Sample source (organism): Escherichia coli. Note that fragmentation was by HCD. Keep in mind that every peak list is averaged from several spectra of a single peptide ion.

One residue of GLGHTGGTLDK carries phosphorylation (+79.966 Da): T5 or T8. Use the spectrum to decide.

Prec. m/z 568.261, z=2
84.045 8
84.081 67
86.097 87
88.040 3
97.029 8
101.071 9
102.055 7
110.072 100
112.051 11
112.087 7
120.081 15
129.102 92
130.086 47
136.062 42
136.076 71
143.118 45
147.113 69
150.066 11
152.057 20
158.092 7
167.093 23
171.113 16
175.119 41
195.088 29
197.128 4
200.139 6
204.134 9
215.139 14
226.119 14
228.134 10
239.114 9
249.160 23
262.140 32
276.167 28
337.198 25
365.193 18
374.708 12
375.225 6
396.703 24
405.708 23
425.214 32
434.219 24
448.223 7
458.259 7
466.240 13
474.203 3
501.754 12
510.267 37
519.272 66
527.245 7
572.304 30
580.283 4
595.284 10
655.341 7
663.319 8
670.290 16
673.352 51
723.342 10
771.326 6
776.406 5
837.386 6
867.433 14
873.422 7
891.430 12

What is seen for b5 at 466.240 and b7 at 580.283 fits T8 and does not fit T5. The peptide is GLGHTGGT(+79.97)LDK, with the modification on T8.

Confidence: firm
Fragment annotation: 84.081 [imm(K-17)], 86.097 [imm(L/I)], 88.040 [imm(D)], 110.072 [imm(H)], 129.102 [y1-18], 130.086 [y1-17], 143.118 [a2], 147.113 [y1], 167.093 [internal GH-28], 171.113 [b2], 195.088 [internal GH], 200.139 [a3], 228.134 [b3], 239.114 [internal HT], 262.140 [y2], 337.198 [a4], 365.193 [b4], 375.225 [y3], 405.708 [y8-98(2+)], 434.219 [y9-98(2+)], 458.259 [y4-98], 466.240 [b5], 474.203 [y9-18(2+)], 519.272 [parent-98(2+)], 572.304 [y6-98], 580.283 [b7], 663.319 [b8-98], 673.352 [y7-98], 771.326 [y7], 776.406 [b9-98], 867.433 [y9-98], 891.430 [b10-98]